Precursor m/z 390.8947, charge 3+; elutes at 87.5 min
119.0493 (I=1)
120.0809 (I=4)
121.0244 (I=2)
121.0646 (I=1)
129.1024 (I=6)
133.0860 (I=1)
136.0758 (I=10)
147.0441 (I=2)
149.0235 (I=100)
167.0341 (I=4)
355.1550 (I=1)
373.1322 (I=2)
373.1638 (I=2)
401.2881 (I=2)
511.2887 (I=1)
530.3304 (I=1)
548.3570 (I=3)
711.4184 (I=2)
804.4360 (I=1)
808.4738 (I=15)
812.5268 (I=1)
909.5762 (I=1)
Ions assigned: 808.4738 y6 | 136.0758 imm. Y | 120.0809 imm. F | 548.3570 y4 | 401.2881 y3 | 711.4184 y5 | 511.2887 b8-H2O++
Best hit: YAKPYFLRL - secure, 99%
Modified residues: none; Molecular formula: C59H87N13O12; Error: +2.2 ppm; Share of listed intensity explained: 23%; Backbone bonds with an ion: 4 of 8; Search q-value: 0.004; Order not fixed by the main ion series: Y1-K3, L7-L9

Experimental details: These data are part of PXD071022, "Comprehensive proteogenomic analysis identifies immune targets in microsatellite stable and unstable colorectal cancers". The biological material was derived from Homo sapiens. Recorded for this sample: material: primary tumor tissue (colon); clinical group: colorectal adenocarcinoma; extract: HLA class I peptides (W6/32 immunoprecipitation). The peptides under study were measured in the absence of a protease digestion step. Spectra were acquired on Orbitrap Ascend.